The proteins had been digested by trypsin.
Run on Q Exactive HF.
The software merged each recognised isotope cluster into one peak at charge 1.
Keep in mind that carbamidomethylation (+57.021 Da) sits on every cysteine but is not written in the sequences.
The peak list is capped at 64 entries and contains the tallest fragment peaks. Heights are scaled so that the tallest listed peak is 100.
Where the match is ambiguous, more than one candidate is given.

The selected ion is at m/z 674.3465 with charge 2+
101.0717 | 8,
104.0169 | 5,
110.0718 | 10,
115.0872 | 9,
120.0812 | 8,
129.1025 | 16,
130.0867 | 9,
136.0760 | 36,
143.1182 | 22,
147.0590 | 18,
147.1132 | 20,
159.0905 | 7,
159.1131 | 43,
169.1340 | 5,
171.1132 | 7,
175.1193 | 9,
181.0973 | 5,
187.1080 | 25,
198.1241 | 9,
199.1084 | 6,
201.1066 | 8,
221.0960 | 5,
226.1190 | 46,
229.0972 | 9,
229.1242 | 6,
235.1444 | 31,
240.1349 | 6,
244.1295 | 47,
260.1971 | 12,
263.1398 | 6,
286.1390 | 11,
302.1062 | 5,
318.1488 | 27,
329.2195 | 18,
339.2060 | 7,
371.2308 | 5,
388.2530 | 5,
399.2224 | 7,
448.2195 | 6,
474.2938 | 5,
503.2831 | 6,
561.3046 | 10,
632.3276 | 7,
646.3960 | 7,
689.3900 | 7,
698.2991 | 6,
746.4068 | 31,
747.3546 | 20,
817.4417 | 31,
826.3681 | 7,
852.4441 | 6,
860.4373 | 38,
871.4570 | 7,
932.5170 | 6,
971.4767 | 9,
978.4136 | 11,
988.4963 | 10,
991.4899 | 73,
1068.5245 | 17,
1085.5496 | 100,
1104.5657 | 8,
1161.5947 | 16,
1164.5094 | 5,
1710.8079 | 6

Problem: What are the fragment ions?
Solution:
| m/z | ion |
|---|---|
| 147.1132 | y1 +K |
| 260.1971 | y2 +L |
| 388.2530 | y3 +Q |
| 503.2831 | y4 +D |
| 632.3276 | y5 +E |
| 747.3546 | y6 +D |
| 860.4373 | y7 +I |
| 988.4963 | y8 +Q |
| 1085.5496 | y9 +P |
| 263.1398 | b2 +VY |
| 129.1025 | y1-H2O |
| 130.0867 | y1-NH3 |
| 371.2308 | y3-NH3 |
| 971.4767 | y8-NH3 |
| 1068.5245 | y9-NH3 |
| 235.1444 | a2 |
| 339.2060 | int. PQI |
| 698.2991 | int. PQIDED |
| 101.0717 | imm. Q |
| 136.0760 | imm. Y |

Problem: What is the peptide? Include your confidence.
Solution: VYPQIDEDQLK
Probability: 0.99
Other contenders: none

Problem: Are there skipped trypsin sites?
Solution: It has none.

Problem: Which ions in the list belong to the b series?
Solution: b2.

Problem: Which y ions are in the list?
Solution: y1, y2, y3, y4, y5, y6, y7, y8 and y9.

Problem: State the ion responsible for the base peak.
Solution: m/z 1085.5496: y9, the last 9 residues (PQIDEDQLK), charge 1+.